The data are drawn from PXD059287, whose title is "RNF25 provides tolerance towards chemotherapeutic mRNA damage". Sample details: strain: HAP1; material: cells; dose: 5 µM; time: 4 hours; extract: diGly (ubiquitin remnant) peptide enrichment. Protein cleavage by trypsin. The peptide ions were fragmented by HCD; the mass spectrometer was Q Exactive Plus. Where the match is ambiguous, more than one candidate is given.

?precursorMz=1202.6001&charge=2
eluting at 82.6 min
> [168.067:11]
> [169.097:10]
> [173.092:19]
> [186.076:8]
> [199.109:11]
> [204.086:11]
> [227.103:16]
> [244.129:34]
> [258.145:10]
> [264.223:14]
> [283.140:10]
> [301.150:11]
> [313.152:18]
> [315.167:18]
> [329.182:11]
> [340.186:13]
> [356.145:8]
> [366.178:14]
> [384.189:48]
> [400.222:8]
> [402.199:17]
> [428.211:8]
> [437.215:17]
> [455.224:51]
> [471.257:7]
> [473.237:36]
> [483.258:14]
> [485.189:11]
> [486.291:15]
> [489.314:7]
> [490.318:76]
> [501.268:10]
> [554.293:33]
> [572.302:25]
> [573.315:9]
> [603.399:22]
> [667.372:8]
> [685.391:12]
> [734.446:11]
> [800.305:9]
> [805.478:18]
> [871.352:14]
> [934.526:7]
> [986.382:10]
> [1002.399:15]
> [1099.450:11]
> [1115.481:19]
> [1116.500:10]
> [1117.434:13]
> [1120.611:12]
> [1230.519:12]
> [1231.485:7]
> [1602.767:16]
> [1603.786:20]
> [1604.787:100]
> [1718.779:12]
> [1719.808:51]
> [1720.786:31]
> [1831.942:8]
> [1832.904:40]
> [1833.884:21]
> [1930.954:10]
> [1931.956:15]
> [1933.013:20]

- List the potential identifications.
  1. TAAASAVLDPEEEWEAMLPELK[Label:2H(4)] | almost certain, 99%

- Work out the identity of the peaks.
  173.092 = b2, 199.109 = PE-CO internal, 227.103 = PE internal, 244.129 = b3, 258.145 = SAV internal, 264.223 = y2, 301.150 = AAAS internal, 315.167 = b4, 329.182 = ASAV internal, 340.186 = LPE internal, 356.145 = PEE internal, 384.189 = b5-H2O, 402.199 = b5, 455.224 = b6-H2O, 473.237 = b6, 485.189 = PEEE internal, 490.318 = y4, 554.293 = b7-H2O, 572.302 = b7, 603.399 = y5, 667.372 = b8-H2O, 685.391 = b8, 734.446 = y6, 805.478 = y7, 934.526 = y8, 1120.611 = y9, 1604.787 = y13, 1719.808 = y14, 1832.904 = y15, 1931.956 = y16

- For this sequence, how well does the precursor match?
  The m/z calculates to 1202.5982, so the error is +1.6 ppm.

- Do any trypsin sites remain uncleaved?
  It has none.

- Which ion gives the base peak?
  You are looking at y13 at m/z 1604.787, which corresponds to the last 13 residues (PEEEWEAMLPELK), charge 1+.

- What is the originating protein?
  Condensin complex subunit 1 (NCAPD2, Q15021), residues 466 to 487.